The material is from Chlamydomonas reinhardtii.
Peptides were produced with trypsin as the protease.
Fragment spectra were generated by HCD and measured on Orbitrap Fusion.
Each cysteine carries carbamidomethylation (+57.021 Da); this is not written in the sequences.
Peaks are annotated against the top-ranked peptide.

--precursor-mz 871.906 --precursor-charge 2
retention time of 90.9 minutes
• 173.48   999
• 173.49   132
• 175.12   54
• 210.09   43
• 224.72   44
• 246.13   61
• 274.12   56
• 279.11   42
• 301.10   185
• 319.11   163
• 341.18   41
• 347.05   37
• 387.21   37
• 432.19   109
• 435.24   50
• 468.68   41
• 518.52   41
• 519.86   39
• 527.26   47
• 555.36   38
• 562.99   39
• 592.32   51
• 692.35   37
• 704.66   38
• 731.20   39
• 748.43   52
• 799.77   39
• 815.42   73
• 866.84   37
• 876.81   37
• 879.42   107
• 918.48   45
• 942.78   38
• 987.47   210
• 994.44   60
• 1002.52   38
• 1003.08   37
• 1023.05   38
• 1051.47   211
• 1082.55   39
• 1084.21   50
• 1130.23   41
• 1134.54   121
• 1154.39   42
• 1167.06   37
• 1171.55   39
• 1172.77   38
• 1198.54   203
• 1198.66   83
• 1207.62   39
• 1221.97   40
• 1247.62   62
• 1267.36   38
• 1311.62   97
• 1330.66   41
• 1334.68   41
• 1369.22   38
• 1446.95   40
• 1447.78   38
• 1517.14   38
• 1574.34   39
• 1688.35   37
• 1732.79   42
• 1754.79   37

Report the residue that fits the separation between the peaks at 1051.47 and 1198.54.
They sit 147.07 apart, and that matches phenylalanine (F) (residue mass 147.07).

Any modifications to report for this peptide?
Yes, record oxidation on M15.

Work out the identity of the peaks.
175.12 -> y1 | 435.24 -> y3 | 879.42 -> y8 | 994.44 -> y9 | 1051.47 -> y10 | 1198.54 -> y11 | 1311.62 -> y12 | 319.11 -> b3 | 432.19 -> b4 | 692.35 -> b6 | 815.42 -> y8-CH4SO | 987.47 -> y10-CH4SO | 1134.54 -> y11-CH4SO | 1247.62 -> y12-CH4SO | 301.10 -> b3-H2O | 527.26 -> b5-H2O | 387.21 -> internal CIL

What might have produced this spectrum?
GTCILFGDGCGAVLM(+15.99)R (99%)